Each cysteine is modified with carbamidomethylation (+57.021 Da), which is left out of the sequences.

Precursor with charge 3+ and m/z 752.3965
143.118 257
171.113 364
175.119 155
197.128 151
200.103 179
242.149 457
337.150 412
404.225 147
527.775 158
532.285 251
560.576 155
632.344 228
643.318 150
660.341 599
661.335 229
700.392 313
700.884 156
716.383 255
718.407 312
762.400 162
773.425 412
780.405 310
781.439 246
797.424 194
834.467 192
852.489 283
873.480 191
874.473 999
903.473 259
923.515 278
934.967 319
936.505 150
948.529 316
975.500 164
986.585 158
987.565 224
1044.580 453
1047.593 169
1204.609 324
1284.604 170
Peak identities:
mz,ion
175.119,y1
404.225,y3
532.285,y4
660.341,y5
773.425,y6
874.473,y7
987.565,y8
1044.580,y9
1204.609,y10
781.439,b7
852.489,b8
923.515,b9
643.318,y5-NH3
337.150,b3-H2O
834.467,b8-H2O
143.118,internal GL-CO
171.113,internal GL
200.103,internal AQ
242.149,internal QL
Matches:
- EPQLSLLAAQCGLTLQQTQR, 99%
PTMs: only the fixed ones
Calculated mass: 2254.1740 Da
Matched intensity: 59%
Bonds covered: 12 of 19
Protein: Ceramide synthase 4 (CERS4, Q9HA82)
Observed mass: 2254.168 Da

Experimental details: The sample was obtained from Homo sapiens. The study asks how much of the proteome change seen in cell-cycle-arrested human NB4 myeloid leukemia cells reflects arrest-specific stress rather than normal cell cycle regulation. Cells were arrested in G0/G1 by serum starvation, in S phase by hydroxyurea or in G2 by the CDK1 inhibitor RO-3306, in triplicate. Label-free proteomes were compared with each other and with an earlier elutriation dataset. Conditions of this sample: strain: NB4; material: cells; medium: RPMI-1640; method: label-free nanoLC-MS/MS, Q Exactive, Top10 HCD. The digesting enzyme was trypsin. Precursor fragmentation: HCD.